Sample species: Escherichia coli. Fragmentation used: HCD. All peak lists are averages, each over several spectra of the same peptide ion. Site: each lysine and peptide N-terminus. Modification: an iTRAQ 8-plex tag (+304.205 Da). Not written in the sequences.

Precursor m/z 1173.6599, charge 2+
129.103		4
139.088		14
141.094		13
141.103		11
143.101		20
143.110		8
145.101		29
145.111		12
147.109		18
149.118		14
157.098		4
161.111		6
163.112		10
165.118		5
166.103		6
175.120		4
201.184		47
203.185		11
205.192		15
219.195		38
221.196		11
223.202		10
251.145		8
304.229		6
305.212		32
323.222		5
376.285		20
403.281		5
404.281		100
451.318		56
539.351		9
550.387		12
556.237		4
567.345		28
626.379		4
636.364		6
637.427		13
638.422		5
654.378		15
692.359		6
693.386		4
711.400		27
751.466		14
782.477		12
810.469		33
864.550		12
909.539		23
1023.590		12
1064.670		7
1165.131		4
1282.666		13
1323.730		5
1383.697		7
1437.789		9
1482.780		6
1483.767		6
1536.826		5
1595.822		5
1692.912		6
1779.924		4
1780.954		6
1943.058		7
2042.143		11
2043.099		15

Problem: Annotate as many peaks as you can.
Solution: GV-CO internal at 129.103 | GV internal at 157.098 | cleaved tag at 305.212 | a1 at 376.285 | b1 at 404.281 | y1 at 451.318 | a2 at 539.351 | y2 at 550.387 | b2 at 567.345 | a3 at 626.379 | b3-H2O at 636.364 | y3 at 637.427 | y3 isotope at 638.422 | b3 at 654.378 | b4-H2O at 693.386 | b4 at 711.400 | y4 at 751.466 | a5 at 782.477 | b5 at 810.469 | y5 at 864.550 | b6 at 909.539 | b7 at 1023.590 | y7 at 1064.670 | precursor-NH3++ at 1165.131 | b10 at 1282.666 | y10 at 1323.730 | b11 at 1383.697 | y11 at 1437.789 | b12 at 1482.780 | b12 isotope at 1483.767 | y12 at 1536.826 | y14 at 1692.912 | y16 at 1943.058

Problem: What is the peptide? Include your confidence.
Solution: VYSGVVNSGDTVLNSVK
Match probability: 0.99